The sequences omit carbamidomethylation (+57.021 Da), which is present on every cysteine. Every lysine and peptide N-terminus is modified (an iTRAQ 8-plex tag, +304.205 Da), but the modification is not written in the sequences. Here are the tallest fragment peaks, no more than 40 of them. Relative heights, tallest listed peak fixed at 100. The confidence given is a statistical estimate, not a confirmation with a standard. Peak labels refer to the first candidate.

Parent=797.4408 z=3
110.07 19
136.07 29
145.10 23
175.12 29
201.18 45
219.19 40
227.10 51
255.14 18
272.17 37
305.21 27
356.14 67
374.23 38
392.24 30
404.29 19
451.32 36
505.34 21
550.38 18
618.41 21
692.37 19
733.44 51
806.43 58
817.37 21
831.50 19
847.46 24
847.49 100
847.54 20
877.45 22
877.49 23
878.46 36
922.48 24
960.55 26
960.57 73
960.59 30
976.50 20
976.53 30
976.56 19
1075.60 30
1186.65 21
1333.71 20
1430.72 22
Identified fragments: y1 175.12; internal-PE 227.10; y2-NH3 255.14; y2 272.17; cleaved tag 305.21; internal-PEE 356.14; b1 392.24; b3 618.41; y6 692.37; b4 733.44; y7 806.43; b5 847.49; y8 877.45; b6 960.57; y9 976.53; y10 1075.60; b8 1186.65; y13 1430.72
Potential peptides:
* SIIDNLPEEVVANSYGLPR, 99%
Mods: only the fixed ones; Precursor neutral mass: 2389.301 Da; Cleavage: one end was not made by the enzyme; Residues the ladder does not order: P7-E8, S14-L17

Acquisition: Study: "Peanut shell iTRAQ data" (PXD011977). Organism(s): Arachis hypogaea. Conditions of this sample: run type: fraction series; material: shell; extract: high-pH reversed-phase peptide fraction; itraq channels: mixed treatment conditions. Protein cleavage by trypsin. The data come from TripleTOF 5600.